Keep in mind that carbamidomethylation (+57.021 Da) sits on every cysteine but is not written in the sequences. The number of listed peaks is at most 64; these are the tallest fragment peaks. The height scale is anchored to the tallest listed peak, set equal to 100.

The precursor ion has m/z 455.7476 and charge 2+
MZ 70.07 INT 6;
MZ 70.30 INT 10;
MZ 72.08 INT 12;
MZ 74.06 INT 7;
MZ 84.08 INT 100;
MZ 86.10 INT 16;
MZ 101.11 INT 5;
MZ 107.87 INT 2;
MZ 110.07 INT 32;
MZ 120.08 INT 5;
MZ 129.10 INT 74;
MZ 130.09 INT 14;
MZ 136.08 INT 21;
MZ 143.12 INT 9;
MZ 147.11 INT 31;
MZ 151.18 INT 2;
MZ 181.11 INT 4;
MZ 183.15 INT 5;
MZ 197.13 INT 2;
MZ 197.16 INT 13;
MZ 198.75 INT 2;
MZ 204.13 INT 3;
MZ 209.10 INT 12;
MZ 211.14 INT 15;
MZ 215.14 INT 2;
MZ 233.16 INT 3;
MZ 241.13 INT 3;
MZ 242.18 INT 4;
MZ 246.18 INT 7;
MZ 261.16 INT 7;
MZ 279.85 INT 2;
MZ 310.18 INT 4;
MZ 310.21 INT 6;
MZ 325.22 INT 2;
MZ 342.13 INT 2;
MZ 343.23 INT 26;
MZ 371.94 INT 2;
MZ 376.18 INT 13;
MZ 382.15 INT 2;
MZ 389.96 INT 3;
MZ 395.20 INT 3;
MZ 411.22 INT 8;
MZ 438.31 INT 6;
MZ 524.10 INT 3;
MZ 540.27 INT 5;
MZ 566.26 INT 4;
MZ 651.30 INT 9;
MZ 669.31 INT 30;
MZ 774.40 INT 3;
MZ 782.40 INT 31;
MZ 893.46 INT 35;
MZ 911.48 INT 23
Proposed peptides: {"KIEETYK": 0.99}
Mods: none
Calculated mass: 909.4807 Da
Mass error: -0.1 ppm
Matched intensity: 59%
Cleavages seen: 6 of 6
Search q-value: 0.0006
Protein: GLPGLI family protein (Fjoh_0605, A5FMD5)
Residues: 55-61
Organism: Flavobacterium johnsoniae
Observed mass: 909.481 Da
Annotation: 74.06 = immonium T, 84.08 = immonium K-NH3, 86.10 = immonium L/I, 101.11 = a1, 129.10 = y1-H2O, 130.09 = y1-NH3, 136.08 = immonium Y, 147.11 = y1, 242.18 = b2, 310.18 = y2, 343.23 = a3, 411.22 = y3, 540.27 = y4, 651.30 = y5-H2O, 669.31 = y5, 782.40 = y6

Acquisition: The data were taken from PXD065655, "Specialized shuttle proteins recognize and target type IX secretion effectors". Sample: Flavobacterium johnsoniae. Digestion was done with trypsin. Spectra were acquired on Q Exactive Plus. Multiply charged fragments may be listed at their singly charged m/z, since the data were charge-deconvoluted.